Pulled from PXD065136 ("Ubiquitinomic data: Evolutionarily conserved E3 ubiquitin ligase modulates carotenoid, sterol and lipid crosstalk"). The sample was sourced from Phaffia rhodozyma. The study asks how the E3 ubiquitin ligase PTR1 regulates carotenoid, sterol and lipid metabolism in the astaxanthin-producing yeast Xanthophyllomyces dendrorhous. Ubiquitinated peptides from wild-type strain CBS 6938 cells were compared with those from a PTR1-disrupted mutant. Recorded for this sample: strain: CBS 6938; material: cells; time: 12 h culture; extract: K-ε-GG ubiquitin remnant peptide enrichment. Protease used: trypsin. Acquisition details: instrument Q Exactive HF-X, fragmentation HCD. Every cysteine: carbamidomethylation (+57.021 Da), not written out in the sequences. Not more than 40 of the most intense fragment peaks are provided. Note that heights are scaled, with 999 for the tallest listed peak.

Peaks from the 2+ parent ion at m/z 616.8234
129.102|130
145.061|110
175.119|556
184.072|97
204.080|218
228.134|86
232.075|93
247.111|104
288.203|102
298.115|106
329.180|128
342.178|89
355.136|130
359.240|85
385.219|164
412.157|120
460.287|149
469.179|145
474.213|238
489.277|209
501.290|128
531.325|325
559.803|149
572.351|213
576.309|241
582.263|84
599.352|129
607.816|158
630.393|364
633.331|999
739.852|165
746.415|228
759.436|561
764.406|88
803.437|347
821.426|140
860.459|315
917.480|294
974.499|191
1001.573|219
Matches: {"CAK[GG]EVATAIR": 0.99}
Molecular formula: C50H89N17O17S; Matched intensity: 38%; Organism: Phaffia rhodozyma; Measured neutral mass: 1231.632 Da
Annotation:
- 175.119: y1+
- 204.080: a2+
- 232.075: b2+
- 288.203: y2+
- 359.240: y3+
- 460.287: y4+
- 474.213: b3+
- 501.290: y8++
- 531.325: y5+
- 607.816: p-H2O++
- 630.393: y6+
- 759.436: y7+
- 1001.573: y8+